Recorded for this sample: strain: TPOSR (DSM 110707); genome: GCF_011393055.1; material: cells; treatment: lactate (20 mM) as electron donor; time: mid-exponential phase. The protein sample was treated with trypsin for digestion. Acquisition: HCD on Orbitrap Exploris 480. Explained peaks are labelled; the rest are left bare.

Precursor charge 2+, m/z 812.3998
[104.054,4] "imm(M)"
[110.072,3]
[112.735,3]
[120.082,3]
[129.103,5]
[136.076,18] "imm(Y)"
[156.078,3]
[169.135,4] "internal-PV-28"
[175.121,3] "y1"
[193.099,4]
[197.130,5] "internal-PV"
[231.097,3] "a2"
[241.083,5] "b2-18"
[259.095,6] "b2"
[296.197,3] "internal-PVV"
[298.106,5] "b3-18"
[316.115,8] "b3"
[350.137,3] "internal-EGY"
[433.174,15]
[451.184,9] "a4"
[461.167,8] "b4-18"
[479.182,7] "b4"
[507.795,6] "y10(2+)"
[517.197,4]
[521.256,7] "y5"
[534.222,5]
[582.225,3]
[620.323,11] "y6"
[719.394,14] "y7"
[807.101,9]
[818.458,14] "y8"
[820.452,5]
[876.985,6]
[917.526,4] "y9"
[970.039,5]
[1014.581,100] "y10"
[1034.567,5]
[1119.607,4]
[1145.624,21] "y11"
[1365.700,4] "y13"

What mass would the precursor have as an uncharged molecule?
1622.785 Da, found by subtracting 1.00728 from the m/z and multiplying the difference by 2.

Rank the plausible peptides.
EEGYMPVVVVSAMGR (99%)

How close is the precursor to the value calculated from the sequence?
Compared with the calculated m/z (812.3971), the error amounts to +3.3 ppm.

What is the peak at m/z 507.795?
For m/z 507.795, the assignment is y10(2+): the last 10 residues (PVVVVSAMGR), charge 2+.

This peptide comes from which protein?
Aspartokinase (SAMN02745219_00325, A0A1M6B6H7, Desulfofundulus thermosubterraneus), residues 31 to 45.

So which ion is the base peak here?
The peak at m/z 1014.581 is y10: the last 10 residues (PVVVVSAMGR), charge 1+.